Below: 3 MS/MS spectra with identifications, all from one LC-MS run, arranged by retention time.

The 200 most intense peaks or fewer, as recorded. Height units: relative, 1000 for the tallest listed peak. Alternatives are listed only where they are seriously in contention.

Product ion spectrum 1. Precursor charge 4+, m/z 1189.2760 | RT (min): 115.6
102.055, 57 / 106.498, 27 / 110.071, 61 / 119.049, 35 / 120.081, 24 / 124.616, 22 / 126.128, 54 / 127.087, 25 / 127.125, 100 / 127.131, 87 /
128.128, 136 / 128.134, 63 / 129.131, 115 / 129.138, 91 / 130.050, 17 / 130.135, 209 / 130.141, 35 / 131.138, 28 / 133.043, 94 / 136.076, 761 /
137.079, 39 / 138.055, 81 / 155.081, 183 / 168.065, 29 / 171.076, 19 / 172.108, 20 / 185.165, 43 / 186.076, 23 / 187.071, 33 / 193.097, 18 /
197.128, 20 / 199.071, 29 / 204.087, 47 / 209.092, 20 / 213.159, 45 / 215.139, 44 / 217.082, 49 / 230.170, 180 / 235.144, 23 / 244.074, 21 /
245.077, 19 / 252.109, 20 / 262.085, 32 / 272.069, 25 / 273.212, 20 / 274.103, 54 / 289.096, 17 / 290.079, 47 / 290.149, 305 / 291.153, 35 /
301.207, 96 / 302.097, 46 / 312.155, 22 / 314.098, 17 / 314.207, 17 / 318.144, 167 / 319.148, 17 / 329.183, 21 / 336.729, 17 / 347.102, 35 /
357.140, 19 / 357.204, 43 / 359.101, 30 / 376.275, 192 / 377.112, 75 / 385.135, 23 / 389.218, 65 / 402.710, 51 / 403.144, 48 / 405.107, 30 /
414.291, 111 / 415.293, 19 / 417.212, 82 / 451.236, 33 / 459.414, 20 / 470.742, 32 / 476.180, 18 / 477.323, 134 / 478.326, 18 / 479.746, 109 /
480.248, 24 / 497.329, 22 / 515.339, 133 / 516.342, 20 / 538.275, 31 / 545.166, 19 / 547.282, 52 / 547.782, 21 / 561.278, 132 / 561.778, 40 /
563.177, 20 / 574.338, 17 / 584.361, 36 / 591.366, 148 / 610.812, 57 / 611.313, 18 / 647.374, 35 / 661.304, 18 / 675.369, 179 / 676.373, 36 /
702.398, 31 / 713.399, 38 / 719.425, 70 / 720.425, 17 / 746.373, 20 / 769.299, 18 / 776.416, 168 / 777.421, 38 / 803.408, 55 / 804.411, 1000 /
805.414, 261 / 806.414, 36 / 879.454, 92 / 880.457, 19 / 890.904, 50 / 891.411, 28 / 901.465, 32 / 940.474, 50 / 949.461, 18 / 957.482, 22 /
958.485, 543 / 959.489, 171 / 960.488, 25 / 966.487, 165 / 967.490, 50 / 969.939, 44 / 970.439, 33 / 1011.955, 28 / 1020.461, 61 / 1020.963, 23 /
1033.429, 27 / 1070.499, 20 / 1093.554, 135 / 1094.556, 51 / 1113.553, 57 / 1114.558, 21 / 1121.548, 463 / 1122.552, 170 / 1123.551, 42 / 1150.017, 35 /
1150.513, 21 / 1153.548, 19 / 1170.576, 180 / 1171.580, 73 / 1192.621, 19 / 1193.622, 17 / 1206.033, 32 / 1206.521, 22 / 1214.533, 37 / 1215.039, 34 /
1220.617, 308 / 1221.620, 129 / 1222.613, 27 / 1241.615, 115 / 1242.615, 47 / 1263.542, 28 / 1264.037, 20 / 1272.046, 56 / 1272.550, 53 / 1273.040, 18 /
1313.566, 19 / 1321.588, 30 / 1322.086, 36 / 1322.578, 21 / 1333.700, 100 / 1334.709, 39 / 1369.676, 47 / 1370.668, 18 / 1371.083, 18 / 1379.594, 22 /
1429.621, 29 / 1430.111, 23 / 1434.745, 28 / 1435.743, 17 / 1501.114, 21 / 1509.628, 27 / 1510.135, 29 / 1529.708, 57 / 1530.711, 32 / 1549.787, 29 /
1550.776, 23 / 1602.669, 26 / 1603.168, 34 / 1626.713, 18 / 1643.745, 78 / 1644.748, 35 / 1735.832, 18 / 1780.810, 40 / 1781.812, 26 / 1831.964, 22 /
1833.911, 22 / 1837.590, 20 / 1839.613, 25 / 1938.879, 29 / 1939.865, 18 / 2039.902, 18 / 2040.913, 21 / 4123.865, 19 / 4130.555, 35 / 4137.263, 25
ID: (tmt)-ALTC(cam)EPGYVLTDGEC(cam)TDVDEC(cam)VTGTHNC(cam)QAGFSC(cam)QNTK(tmt) as its M+1 isotope, very strong, 99%
Source protein: Fibulin-2 (Fbln2, P37889); Neutral mass: 4753.075 Da (M+1 peak)
Marked peaks: 804.41 is b5 | 136.08 is immonium Y | 958.49 is b7 | 1121.55 is b8 | 1220.62 is b9 | 805.41 is b5 isotope | 130.14 is tag reporter | 376.28 is y1 | 155.08 is internal PG | 1170.58 is y8 | 230.17 is tag ion | 675.37 is b4 | 959.49 is b7 isotope | 1122.55 is b8 isotope | 776.42 is a5 | 318.14 is internal PGY | 966.49 is y6 | 591.37 is y3 | 128.13 is tag reporter | 1093.55 is a8 | 477.32 is y2 | 515.34 is b3 | 1221.62 is b9 isotope | 1241.62 is y9 | 129.13 is tag reporter | 414.29 is b2 | 1333.70 is b10 | 127.13 is tag reporter | 301.21 is b1 | 133.04 is immonium C(cam) | 879.45 is y5 | 129.14 is tag reporter | 127.13 is tag reporter | 417.21 is internal PGYV | 1643.75 is y12 | 377.11 is internal C(cam)TD | 1171.58 is y8 isotope | 719.43 is y4 | 128.13 is tag reporter | 1020.46 is y16++ | 110.07 is immonium H | 1529.71 is y11 | 1113.55 is y7 | 102.06 is immonium E | 1272.05 is y20++ | 126.13 is tag reporter | 274.10 is internal TDG | 1272.55 is y20++ isotope | 1094.56 is a8 isotope | 890.90 is y13++ | 967.49 is y6 isotope | 940.47 is b7-H2O | 217.08 is internal TD | 403.14 is internal TDGE | 1242.62 is y9 isotope | 1369.68 is y10 | 290.08 is internal C(cam)E | 302.10 is internal DGE | 213.16 is internal VL | 215.14 is internal LT | 969.94 is y15++ | 185.17 is internal VL-CO | 1123.55 is b8 2nd isotope | 1780.81 is y13 | 137.08 is immonium Y isotope | 1334.71 is b10 isotope | 777.42 is a5 isotope | 1214.53 is y19++ | 676.37 is b4 isotope | 806.41 is b5 2nd isotope | 1322.09 is y21++ isotope | 647.37 is a4 | 347.10 is internal GEC(cam) | 130.14 is tag reporter | 1150.02 is y18++ | 1644.75 is y12 isotope | 1215.04 is y19++ isotope | 1603.17 is y26++ isotope | 970.44 is y15++ isotope | 187.07 is internal GE | 262.09 is internal TC(cam) | 901.47 is b6 | 1530.71 is y11 isotope | 702.40 is y4-NH3 | 405.11 is internal DEC(cam) | 1321.59 is y21++ | 359.10 is internal C(cam)TD-H2O | 1549.79 is b12 | 1510.14 is y24++ isotope | 1938.88 is y15 | 1429.62 is y23++ | 199.07 is internal TD-H2O | 1434.75 is b11 | 131.14 is tag reporter | 1263.54 is y20-NH3++ | 1011.96 is y16-NH3++ | 891.41 is y13++ isotope | 1509.63 is y24++ | 1222.61 is b9 2nd isotope | 1781.81 is y13 isotope | 1602.67 is y26++ | 127.09 is internal PG-CO | 272.07 is internal C(cam)E-H2O | 960.49 is b7 2nd isotope | 120.08 is immonium F | 1430.11 is y23++ isotope | 1020.96 is y16++ isotope | 497.33 is b3-H2O | 1322.58 is y21++ 2nd isotope | 244.07 is internal TC(cam)-H2O | 2040.91 is y16 isotope | 1114.56 is y7 isotope | 1501.11 is y24-NH3++ | 1150.51 is y18++ isotope | 1264.04 is y20-NH3++ isotope | 516.34 is b3 isotope | 273.21 is a1 | 197.13 is internal LT-H2O | 252.11 is internal HN | 880.46 is y5 isotope | 1153.55 is y8-NH3 | 415.29 is b2 isotope | 245.08 is internal DE | 1192.62 is a9 | 1735.83 is b14 | 1370.67 is y10 isotope | 949.46 is y6-NH3 | 478.33 is y2 isotope | 476.18 is internal C(cam)TDV | 1626.71 is y12-NH3 | 2039.90 is y16 | 314.21 is internal VLT | 1193.62 is a9 isotope | 720.43 is y4 isotope | 289.10 is internal C(cam)Q | 574.34 is y3-NH3 | 319.15 is internal PGY isotope | 1435.74 is b11 isotope

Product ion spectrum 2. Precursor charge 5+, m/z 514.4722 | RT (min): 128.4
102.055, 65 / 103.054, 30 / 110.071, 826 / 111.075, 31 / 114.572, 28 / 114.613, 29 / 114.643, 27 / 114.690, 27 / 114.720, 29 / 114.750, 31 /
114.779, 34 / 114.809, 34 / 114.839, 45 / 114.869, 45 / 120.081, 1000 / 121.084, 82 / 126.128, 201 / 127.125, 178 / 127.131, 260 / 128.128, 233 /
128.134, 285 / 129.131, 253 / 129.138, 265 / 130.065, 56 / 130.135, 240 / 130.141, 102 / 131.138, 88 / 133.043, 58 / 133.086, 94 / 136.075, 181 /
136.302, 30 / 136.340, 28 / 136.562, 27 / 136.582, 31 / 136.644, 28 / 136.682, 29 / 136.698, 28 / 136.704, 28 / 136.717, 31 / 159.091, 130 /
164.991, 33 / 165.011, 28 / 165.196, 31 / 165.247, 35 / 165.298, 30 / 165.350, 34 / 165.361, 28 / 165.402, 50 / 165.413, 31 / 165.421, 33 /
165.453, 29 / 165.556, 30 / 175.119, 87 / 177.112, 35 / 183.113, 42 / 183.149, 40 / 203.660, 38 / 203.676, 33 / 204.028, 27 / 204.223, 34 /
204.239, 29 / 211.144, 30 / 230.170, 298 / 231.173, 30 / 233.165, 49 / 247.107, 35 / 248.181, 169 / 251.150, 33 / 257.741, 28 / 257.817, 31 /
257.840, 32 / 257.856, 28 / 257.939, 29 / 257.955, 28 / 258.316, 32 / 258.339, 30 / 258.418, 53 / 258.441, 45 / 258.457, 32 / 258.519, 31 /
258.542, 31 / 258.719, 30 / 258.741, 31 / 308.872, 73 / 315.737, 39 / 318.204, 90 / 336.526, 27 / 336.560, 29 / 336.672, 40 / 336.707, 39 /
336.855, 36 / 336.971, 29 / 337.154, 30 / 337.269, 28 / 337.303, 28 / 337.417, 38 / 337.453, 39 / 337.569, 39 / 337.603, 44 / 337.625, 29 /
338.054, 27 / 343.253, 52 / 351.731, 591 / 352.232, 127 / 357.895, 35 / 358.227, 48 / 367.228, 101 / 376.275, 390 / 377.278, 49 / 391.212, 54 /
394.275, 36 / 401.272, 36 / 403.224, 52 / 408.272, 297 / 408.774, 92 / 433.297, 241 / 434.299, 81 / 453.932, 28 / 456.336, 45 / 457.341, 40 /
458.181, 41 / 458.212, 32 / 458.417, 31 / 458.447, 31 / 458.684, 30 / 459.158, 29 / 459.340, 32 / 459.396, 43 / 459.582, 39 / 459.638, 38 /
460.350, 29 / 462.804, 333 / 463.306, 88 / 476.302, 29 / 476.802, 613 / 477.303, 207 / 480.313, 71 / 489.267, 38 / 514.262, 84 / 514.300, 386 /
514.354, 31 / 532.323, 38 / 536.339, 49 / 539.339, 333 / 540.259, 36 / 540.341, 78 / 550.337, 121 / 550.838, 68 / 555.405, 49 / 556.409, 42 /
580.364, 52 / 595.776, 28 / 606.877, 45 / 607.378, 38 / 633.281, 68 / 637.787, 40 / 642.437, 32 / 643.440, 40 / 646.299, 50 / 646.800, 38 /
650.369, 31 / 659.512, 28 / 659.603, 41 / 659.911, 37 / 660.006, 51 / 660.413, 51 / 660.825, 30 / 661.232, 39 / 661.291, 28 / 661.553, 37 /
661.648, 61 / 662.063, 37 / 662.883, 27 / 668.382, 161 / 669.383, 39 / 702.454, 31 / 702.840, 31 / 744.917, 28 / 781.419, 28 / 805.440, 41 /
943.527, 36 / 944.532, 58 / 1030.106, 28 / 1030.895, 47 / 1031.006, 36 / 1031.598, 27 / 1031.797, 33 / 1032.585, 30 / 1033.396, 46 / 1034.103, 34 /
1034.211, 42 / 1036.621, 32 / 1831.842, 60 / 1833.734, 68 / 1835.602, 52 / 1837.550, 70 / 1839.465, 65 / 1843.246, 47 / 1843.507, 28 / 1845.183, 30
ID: (tmt)-K(tmt)DLHFLM(ox)EC(cam)NHEYK(tmt) as its M+1 isotope, very strong, 99%
Source protein: Sorting nexin-9 (Snx9, Q91VH2); Neutral mass: 2567.325 Da (M+1 peak)
Marked peaks: 120.08 is immonium F | 110.07 is immonium H | 476.80 is b4++ | 351.73 is b2++ | 376.28 is y1 | 539.34 is y2 | 230.17 is tag ion | 408.27 is b3++ | 128.13 is tag reporter | 129.14 is tag reporter | 127.13 is tag reporter | 129.13 is tag reporter | 130.14 is tag reporter | 128.13 is tag reporter | 477.30 is b4++ isotope | 126.13 is tag reporter | 136.08 is immonium Y | 127.13 is tag reporter | 668.38 is y3 | 352.23 is b2++ isotope | 550.34 is b5++ | 130.14 is tag reporter | 367.23 is b5+++ | 408.77 is b3++ isotope | 318.20 is b4+++ | 131.14 is tag reporter | 121.08 is immonium F isotope | 540.34 is y2 isotope | 550.84 is b5++ isotope | 102.06 is immonium E | 133.04 is immonium C(cam) | 403.22 is y4++ | 377.28 is y1 isotope | 606.88 is b6++ | 805.44 is y4 | 669.38 is y3 isotope | 607.38 is b6++ isotope | 540.26 is y6++ | 251.15 is internal LH | 111.08 is immonium H isotope | 702.45 is b2 | 650.37 is y3-H2O | 231.17 is tag ion isotope | 453.93 is b7+++ | 595.78 is y7-H2O++ | 744.92 is b8++

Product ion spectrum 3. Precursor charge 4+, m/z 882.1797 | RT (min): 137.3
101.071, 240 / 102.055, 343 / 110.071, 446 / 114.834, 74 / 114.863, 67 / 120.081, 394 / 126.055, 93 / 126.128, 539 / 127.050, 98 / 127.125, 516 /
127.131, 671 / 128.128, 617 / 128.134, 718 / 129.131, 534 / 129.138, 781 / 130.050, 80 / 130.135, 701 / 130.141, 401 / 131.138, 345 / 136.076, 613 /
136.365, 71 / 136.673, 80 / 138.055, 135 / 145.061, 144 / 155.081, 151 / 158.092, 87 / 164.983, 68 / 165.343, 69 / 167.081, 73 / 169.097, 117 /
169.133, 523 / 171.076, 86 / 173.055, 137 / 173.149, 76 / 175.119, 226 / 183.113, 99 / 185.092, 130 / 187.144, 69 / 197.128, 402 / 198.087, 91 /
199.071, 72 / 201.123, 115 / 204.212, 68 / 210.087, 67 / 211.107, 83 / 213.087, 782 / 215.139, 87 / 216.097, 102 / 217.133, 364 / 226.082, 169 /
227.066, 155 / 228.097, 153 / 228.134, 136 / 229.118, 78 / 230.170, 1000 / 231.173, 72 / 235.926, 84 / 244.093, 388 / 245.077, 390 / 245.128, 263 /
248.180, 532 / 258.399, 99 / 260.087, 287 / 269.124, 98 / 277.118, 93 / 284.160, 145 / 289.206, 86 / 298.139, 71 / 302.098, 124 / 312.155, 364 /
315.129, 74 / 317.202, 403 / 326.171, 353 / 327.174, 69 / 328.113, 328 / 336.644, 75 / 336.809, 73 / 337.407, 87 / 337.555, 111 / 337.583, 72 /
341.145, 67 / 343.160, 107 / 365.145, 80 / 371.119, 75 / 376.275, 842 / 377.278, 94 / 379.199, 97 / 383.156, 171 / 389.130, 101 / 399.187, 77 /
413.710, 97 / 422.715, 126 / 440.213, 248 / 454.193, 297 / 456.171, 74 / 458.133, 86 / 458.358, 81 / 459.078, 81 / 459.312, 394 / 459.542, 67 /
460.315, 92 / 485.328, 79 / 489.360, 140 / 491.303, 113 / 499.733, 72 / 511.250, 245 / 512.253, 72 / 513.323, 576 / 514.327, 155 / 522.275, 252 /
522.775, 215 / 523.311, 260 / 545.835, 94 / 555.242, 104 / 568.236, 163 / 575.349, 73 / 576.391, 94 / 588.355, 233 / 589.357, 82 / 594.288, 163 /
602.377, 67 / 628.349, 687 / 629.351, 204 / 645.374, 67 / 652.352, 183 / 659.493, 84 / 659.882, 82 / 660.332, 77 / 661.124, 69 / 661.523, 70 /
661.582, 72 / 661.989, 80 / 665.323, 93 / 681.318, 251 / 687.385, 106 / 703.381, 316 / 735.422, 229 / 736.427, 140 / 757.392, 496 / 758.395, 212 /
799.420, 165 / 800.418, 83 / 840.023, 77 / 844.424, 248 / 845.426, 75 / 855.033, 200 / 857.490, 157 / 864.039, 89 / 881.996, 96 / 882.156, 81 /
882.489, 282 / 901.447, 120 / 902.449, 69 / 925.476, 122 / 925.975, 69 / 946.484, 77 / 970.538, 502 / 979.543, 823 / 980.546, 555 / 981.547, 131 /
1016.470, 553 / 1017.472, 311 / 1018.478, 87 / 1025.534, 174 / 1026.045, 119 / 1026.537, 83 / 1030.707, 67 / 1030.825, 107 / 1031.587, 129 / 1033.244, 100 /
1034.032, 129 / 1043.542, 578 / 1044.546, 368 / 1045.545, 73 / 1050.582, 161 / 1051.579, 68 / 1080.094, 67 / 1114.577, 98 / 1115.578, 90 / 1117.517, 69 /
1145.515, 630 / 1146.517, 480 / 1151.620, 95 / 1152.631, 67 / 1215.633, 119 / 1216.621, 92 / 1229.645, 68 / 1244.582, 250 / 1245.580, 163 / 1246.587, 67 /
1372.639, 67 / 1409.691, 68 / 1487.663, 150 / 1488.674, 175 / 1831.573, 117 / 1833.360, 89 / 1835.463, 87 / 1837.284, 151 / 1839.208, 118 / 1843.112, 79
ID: (tmt)-SPVDESGDEVQDPDVPVENATAPFFEM(ox)K(tmt) as its M+2 isotope, strong, 95%
Neutral mass: 3524.690 Da (M+2 peak)
Marked peaks: 230.17 is tag ion | 376.28 is y1 | 979.54 is y6-CH4SO | 129.14 is tag reporter | 128.13 is tag reporter | 130.14 is tag reporter | 628.35 is b4 | 127.13 is tag reporter | 1145.52 is b9 | 128.13 is tag reporter | 1043.54 is y6 | 513.32 is b3 | 980.55 is y6-CH4SO isotope | 1016.47 is b8 | 126.13 is tag reporter | 129.13 is tag reporter | 127.13 is tag reporter | 757.39 is b5 | 1146.52 is b9 isotope | 317.20 is b1 | 130.14 is tag reporter | 459.31 is y2-CH4SO | 120.08 is immonium F | 1044.55 is y6 isotope | 312.16 is internal PVD | 326.17 is internal PVE | 131.14 is tag reporter | 102.06 is immonium E | 328.11 is internal DPD | 1017.47 is b8 isotope | 260.09 is internal SGD | 882.49 is y5-CH4SO | 523.31 is y2 | 522.28 is y6++ | 1244.58 is b10 | 844.42 is b6 | 440.21 is internal VQDP | 511.25 is internal PVENA | 101.07 is immonium Q | 588.36 is y3-CH4SO | 735.42 is y4-CH4SO | 522.78 is y6++ isotope | 758.40 is b5 isotope | 629.35 is b4 isotope | 652.35 is y3 | 1488.67 is b12 isotope | 1025.53 is y6-H2O | 799.42 is y4 | 1245.58 is b10 isotope | 1050.58 is y7-CH4SO | 514.33 is b3 isotope | 1487.66 is b12 | 736.43 is y4-CH4SO isotope | 981.55 is y6-CH4SO 2nd isotope | 302.10 is internal GDE | 901.45 is b7 | 1215.63 is y8 | 343.16 is internal VQD | 389.13 is internal DESG | 1114.58 is y7 | 377.28 is y1 isotope | 460.32 is y2-CH4SO isotope | 1115.58 is y7 isotope | 1018.48 is b8 2nd isotope | 289.21 is a1 | 1026.54 is y6-H2O isotope | 800.42 is y4 isotope | 589.36 is y3-CH4SO isotope | 485.33 is a3 | 946.48 is y5 | 845.43 is b6 isotope | 315.13 is internal ENA | 456.17 is internal QDPD | 1045.55 is y6 2nd isotope | 231.17 is tag ion isotope | 512.25 is internal PVENA isotope | 902.45 is b7 isotope | 327.17 is internal PVE isotope | 1117.52 is a9 | 1051.58 is y7-CH4SO isotope | 1372.64 is b11 | 341.15 is internal QDP | 1246.59 is b10 2nd isotope

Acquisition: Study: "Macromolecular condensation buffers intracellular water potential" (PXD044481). Organism: Mus musculus. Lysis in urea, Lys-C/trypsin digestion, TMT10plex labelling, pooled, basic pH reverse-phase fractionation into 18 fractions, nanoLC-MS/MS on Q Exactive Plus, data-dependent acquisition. The sample: material: primary lung fibroblasts; tmt channels: control, hypoosmotic, hyperosmotic, low temperature, high temperature (duplicates) mixed in one run. The digestion used trypsin. MS/MS fragmentation: HCD.